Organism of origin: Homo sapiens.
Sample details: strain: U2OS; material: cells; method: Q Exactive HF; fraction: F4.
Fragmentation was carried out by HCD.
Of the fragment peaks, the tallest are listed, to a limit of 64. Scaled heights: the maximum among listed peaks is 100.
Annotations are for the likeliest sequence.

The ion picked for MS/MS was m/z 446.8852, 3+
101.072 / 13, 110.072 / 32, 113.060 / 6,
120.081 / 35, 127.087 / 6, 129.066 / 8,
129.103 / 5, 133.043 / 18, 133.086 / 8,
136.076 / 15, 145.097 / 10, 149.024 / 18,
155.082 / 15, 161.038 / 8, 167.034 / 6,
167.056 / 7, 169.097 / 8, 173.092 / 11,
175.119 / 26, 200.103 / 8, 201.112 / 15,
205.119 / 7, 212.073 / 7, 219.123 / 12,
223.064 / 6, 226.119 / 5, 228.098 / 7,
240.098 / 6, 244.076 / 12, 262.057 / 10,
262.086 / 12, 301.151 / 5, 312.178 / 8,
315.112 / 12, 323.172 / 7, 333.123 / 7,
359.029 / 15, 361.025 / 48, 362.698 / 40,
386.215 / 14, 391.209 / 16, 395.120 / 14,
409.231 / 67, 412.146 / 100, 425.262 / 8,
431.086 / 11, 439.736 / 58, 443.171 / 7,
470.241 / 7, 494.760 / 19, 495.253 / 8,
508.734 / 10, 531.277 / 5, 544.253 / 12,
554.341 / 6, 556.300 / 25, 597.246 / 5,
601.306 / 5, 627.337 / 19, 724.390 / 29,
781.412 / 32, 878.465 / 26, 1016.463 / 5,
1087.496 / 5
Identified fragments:
y1+ +R	175.119
y2+ +H	312.178
y3+ +P	409.231
y3++	205.119
y4+ +F	556.300
y5+ +A	627.337
y6+ +P	724.390
y6++	362.698
y7+ +G	781.412
y7++	391.209
y8+ +P	878.465
y8++	439.736
b2+ +C[Carbamidomethyl]T	262.086
b3+ +A	333.123
y9-NH3++	495.253
b2-H2O+	244.076
b3-H2O+	315.112
b4-H2O+	443.171
b6-H2O+	597.246
a1+	133.043
PG-CO internal	127.087
TA-CO internal	145.097
PG internal	155.082
PA internal	169.097
TA internal	173.092
AQ internal	200.103
QP internal	226.119
TAQ internal	301.151
PGPA internal	323.172
PGPAF internal	470.241
immonium Q	101.072
immonium H	110.072
immonium F	120.081
Peptide: C[Carbamidomethyl]TAQPGPAFPHR
Confidence: confident, 99%
Modified residues: carbamidomethylation on C1
Formula: C58H87N19O16S
Calculated mass: 1337.6299 Da
Explained intensity: 59%
Species: Homo sapiens